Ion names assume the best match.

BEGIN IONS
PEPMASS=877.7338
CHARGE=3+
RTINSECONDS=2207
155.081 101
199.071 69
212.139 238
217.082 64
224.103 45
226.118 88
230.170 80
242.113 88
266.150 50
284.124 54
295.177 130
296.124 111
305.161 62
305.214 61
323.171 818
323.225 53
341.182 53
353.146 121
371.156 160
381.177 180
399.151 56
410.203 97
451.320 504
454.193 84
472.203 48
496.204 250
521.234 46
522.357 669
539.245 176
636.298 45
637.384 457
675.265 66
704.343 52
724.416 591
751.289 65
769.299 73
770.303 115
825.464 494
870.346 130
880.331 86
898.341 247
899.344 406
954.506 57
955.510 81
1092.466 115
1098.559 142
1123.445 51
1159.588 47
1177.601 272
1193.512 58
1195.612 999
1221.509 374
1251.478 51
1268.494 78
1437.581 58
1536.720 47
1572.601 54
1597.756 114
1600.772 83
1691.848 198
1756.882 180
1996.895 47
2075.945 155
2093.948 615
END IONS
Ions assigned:
451.32	y1
522.36	y2
637.38	y3
724.42	y4
825.46	y5
954.51	y6
1098.56	y8
1195.61	y9
1597.76	y13
217.08	b2
539.25	b5
636.30	b6
1177.60	y9-H2O
199.07	b2-H2O
296.12	b3-H2O
521.23	b5-H2O
155.08	PG internal
224.10	PGS-H2O internal
226.12	PQ internal
242.11	PGS internal
266.15	PPA internal
284.12	PAD internal
323.17	PPQ internal
371.16	EPGS internal
381.18	PPAD internal
399.15	PADD internal
410.20	SPPQ internal
472.20	PGSET internal
496.20	PPADD internal
305.21	whole tag
Peptide: ESPPQPPADDGSEEPGSETSDAK[TMTpro]
Probability correct: 99%
Could also be: -
Mods: a TMTpro tag on K23; Elemental formula: C102[13C]7H168N26[15N]2O47; Theoretical neutral mass: 2630.1792 Da; Precursor error: +0.1 ppm; Backbone bonds with an ion: 12 of 22; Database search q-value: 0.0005; Residues the ladder does not order: E1-S2, P3-Q5, P7-D10, G11-E14, G16-S17

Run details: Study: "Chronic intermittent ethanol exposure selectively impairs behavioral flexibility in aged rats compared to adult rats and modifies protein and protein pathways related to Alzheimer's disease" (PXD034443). This one is from Rattus norvegicus. For digestion, trypsin was used. Mass spectrometer used: Q Exactive HF.